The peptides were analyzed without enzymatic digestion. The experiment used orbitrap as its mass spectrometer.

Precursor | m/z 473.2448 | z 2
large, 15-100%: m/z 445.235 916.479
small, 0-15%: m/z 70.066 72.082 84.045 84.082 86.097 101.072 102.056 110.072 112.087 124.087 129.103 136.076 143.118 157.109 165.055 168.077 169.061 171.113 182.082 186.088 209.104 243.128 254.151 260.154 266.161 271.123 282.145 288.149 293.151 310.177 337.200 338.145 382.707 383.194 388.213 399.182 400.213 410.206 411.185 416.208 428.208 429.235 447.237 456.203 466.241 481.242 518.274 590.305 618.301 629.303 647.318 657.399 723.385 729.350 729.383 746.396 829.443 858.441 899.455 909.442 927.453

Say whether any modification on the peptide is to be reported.
None to report.

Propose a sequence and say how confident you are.
QGLEAHKY
Confidence in the match: firm
Could also be: nothing close

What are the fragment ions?
ion	m/z
immonium E-H2O	84.045
immonium K-NH3	84.082
immonium L/I	86.097
a1	101.072
immonium E	102.056
immonium H	110.072
immonium Y	136.076
b2-H2O	168.077
b2-NH3	169.061
y1	182.082
b2	186.088
b3-NH3	282.145
y2-NH3	293.151
y2	310.177
internal AHK	337.200
internal EAH	338.145
b7^2+	382.707
y7-H2O^2+	400.213
b4-H2O	410.206
b4-NH3	411.185
y3	447.237
internal EAHK	466.241
b5-H2O	481.242
y4	518.274
b6-H2O	618.301
y5-H2O	629.303
y5	647.318
b7-H2O	746.396

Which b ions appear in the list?
b2 and b7.